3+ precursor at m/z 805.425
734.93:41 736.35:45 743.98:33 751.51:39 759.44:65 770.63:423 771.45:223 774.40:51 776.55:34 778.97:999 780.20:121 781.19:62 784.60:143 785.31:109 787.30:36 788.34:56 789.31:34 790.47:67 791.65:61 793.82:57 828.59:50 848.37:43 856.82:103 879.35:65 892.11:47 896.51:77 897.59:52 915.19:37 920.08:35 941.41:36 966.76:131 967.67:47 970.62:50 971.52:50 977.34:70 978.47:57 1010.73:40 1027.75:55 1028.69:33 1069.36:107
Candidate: (cam)-RYNEDLELEDAIHTAILTLK
Estimated probability: 35%
Annotation:
  759.44 y7
  896.51 y8
  848.37 b6
  977.34 b7
  1069.36 b18-H2O^2+ or b18-NH3^2+
  897.59 y8 M+1

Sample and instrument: Proteins were proteolysed with trypsin. Fragmented using CID. The fragment scans are low resolution (about ±0.5 m/z).